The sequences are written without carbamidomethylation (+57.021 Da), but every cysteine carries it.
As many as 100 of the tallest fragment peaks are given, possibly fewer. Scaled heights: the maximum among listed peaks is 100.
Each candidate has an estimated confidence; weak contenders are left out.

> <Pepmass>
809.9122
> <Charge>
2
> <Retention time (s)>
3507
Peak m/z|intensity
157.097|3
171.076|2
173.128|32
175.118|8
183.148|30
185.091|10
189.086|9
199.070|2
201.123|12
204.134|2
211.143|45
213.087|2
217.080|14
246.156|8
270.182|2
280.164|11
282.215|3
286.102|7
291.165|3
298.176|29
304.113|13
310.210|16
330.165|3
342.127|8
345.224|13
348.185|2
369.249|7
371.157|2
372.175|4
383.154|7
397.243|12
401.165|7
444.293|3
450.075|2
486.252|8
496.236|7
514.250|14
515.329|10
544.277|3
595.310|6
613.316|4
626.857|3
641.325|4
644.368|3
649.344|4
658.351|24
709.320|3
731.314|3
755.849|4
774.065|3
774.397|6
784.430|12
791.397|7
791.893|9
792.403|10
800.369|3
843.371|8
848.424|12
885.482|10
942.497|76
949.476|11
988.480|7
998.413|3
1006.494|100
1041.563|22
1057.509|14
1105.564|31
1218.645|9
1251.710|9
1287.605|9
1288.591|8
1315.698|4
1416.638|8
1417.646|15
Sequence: unknown

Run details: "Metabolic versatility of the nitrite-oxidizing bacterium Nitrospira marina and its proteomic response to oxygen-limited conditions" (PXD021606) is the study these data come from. The sample was obtained from Nitrospira marina Nb-295. Proteins were proteolysed with trypsin. The spectra were recorded on Q Exactive.